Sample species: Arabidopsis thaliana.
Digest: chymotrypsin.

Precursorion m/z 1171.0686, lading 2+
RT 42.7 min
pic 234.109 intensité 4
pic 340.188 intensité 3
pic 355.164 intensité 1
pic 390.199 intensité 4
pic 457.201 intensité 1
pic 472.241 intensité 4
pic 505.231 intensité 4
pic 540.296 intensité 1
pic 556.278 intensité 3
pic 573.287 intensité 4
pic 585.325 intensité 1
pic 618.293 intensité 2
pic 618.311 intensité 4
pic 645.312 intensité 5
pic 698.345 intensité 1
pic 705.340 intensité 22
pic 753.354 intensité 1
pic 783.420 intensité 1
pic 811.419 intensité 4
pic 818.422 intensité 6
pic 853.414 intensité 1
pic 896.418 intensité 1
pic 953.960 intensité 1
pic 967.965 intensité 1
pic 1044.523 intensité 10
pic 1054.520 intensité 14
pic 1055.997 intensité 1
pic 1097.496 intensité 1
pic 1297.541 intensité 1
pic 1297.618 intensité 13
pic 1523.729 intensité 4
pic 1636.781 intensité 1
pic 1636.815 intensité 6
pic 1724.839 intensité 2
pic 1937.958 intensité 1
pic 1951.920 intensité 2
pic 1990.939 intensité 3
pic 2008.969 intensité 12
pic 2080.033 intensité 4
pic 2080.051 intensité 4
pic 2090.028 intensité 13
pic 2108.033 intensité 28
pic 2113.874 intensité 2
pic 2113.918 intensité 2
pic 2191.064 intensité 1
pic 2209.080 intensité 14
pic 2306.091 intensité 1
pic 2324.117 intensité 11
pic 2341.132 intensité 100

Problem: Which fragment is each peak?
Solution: 234.109 -> y2; 390.199 -> y4; 505.231 -> y5; 618.311 -> y6; 705.340 -> y7; 818.422 -> y8; 1044.523 -> y10; 1937.958 -> y19; 645.312 -> b8; 896.418 -> b10; 1097.496 -> b12; 1297.618 -> b14; 1523.729 -> b16; 1636.781 -> b17; 1951.920 -> b20; 2008.969 -> b21; 2108.033 -> b22; 1054.520 -> b22++; 2209.080 -> b23; 457.201 -> b6-H2O; 556.278 -> b7-H2O; 753.354 -> b16-H2O++; 853.414 -> b18-H2O++; 967.965 -> b20-NH3++; 1990.939 -> b21-H2O; 2090.028 -> b22-H2O; 2191.064 -> b23-H2O; 2080.033 -> a22; 2341.132 -> precursor; 340.188 -> int. LPE

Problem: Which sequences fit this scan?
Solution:
* GGSTTAVANHNSSLPEISLDGVTN (99%)

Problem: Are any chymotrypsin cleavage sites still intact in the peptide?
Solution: 1 left uncut: after L19.